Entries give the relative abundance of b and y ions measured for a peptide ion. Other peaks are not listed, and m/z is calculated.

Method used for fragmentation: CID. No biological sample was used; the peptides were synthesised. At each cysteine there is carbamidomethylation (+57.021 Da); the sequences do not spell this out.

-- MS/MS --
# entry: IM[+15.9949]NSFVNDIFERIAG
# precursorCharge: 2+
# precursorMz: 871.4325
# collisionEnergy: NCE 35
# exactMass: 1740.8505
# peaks
261.127 (2)[b2] 375.170 (4)[b3] 416.262 (10)[y4] 462.202 (5)[b4] 517.767 (1)[y9^2] 545.304 (15)[y5] 609.270 (6)[b5] 684.351 (8)[y12^2]
692.373 (39)[y6] 708.339 (7)[b6] 741.856 (68)[b12^2] 798.398 (52)[b13^2] 805.457 (17)[y7] 814.891 (6)[y14^2] 822.381 (10)[b7] 833.917 (100)[b14^2]
920.484 (11)[y8] 937.408 (8)[b8] 1034.526 (37)[y9] 1050.492 (12)[b9] 1133.595 (23)[y10] 1197.561 (6)[b10] 1280.663 (12)[y11] 1326.604 (7)[b11]
1367.695 (5)[y12] 1481.738 (16)[y13] 1482.705 (14)[b12]

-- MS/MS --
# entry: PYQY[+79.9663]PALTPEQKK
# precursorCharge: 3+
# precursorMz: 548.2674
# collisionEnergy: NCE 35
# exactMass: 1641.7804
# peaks
275.208 (2)[y2] 315.184 (27)[y5^2] 365.708 (3)[y6^2] 403.266 (5)[y3] 422.250 (6)[y7^2] 457.769 (2)[y8^2] 506.295 (9)[y9^2] 532.309 (5)[y4]
627.810 (2)[y10^2] 629.362 (100)[y5] 632.212 (38)[b4] 691.839 (2)[y11^2] 729.264 (2)[b5] 730.409 (43)[y6] 748.845 (5)[b12^2] 773.371 (1)[y12^2]
800.302 (70)[b6] 843.493 (16)[y7] 913.386 (20)[b7] 914.531 (9)[y8] 1014.433 (5)[b8]

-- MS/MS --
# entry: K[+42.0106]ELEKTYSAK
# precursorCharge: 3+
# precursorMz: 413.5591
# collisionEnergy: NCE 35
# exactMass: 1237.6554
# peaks
147.113 (11)[y1] 207.123 (2)[b3^2] 218.150 (4)[y2] 234.626 (33)[y4^2] 271.645 (18)[b4^2] 285.150 (27)[y5^2] 300.155 (27)[b2] 305.182 (34)[y3]
335.692 (13)[b5^2] 349.198 (18)[y6^2] 386.216 (18)[b6^2] 467.748 (4)[b7^2] 468.245 (47)[y4] 470.261 (100)[y8^2] 511.264 (10)[b8^2] 534.782 (25)[y9^2]
542.282 (47)[b4] 546.782 (12)[b9^2] 569.293 (58)[y5] 670.377 (32)[b5] 697.388 (15)[y6] 771.425 (5)[b6]

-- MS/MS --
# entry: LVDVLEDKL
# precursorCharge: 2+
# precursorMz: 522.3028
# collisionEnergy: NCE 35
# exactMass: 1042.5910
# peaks
213.160 (20)[b2] 260.197 (4)[y2] 328.187 (15)[b3] 375.224 (11)[y3] 416.227 (3)[y7^2] 427.255 (18)[b4] 456.755 (100)[b8^2] 465.761 (30)[y8^2]
504.266 (68)[y4] 540.339 (15)[b5] 617.350 (30)[y5] 669.382 (8)[b6] 716.419 (10)[y6] 784.409 (15)[b7] 831.446 (86)[y7] 912.504 (39)[b8]
930.514 (5)[y8]